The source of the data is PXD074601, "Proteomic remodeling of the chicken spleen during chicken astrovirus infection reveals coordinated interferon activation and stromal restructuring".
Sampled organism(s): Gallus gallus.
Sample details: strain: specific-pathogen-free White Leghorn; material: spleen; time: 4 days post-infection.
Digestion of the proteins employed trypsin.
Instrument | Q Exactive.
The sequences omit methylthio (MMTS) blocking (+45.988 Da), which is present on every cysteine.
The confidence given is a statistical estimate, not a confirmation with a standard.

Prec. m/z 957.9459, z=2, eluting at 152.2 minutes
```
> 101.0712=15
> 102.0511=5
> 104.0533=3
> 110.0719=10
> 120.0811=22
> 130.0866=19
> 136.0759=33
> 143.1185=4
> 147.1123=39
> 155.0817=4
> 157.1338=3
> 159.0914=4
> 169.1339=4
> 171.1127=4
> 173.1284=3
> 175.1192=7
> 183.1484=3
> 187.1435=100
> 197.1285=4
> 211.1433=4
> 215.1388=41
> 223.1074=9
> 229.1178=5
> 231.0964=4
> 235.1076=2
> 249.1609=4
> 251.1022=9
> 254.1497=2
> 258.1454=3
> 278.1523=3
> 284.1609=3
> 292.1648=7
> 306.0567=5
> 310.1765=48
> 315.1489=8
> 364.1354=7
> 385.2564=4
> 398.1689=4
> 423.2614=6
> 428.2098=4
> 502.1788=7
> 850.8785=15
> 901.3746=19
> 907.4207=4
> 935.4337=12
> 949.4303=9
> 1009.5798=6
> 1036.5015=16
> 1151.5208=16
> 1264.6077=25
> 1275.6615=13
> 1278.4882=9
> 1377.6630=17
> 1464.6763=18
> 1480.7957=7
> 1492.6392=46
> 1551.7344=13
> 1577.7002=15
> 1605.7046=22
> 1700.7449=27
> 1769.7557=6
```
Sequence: TICSSILDTPYTEIYK + a sodium ion in place of a proton (+21.982 Da) (site open)
Chance of being right: 0.90
Source protein: Phospholipase A2 (B8QN52)
Taxon: Gallus gallus
Observed mass: 1913.877 Da
Matched peaks:
```
> 101.0712=15 <?>
> 102.0511=5 <?>
> 104.0533=3 <?>
> 110.0719=10 <?>
> 120.0811=22 <?>
> 130.0866=19 <y1-NH3>
> 136.0759=33 <imm Y>
> 143.1185=4 <?>
> 147.1123=39 <y1>
> 155.0817=4 <?>
> 157.1338=3 <?>
> 159.0914=4 <?>
> 169.1339=4 <?>
> 171.1127=4 <?>
> 173.1284=3 <?>
> 175.1192=7 <?>
> 183.1484=3 <?>
> 187.1435=100 <a2>
> 197.1285=4 <b2-H2O>
> 211.1433=4 <?>
> 215.1388=41 <b2>
> 223.1074=9 <?>
> 229.1178=5 <internal-LD>
> 231.0964=4 <?>
> 235.1076=2 <?>
> 249.1609=4 <?>
> 251.1022=9 <?>
> 254.1497=2 <?>
> 258.1454=3 <?>
> 278.1523=3 <?>
> 284.1609=3 <?>
> 292.1648=7 <y2-H2O>
> 306.0567=5 <?>
> 310.1765=48 <y2>
> 315.1489=8 <?>
> 364.1354=7 <b3>
> 385.2564=4 <?>
> 398.1689=4 <?>
> 423.2614=6 <y3>
> 428.2098=4 <?>
> 502.1788=7 <?>
> 850.8785=15 <y14++>
> 901.3746=19 <?>
> 907.4207=4 <y15++>
> 935.4337=12 <y7>
> 949.4303=9 <parent-NH3++>
> 1009.5798=6 <?>
> 1036.5015=16 <y8>
> 1151.5208=16 <y9>
> 1264.6077=25 <y10>
> 1275.6615=13 <?>
> 1278.4882=9 <?>
> 1377.6630=17 <?>
> 1464.6763=18 <?>
> 1480.7957=7 <?>
> 1492.6392=46 <b13>
> 1551.7344=13 <y13>
> 1577.7002=15 <?>
> 1605.7046=22 <b14>
> 1700.7449=27 <y14>
> 1769.7557=6 <?>
```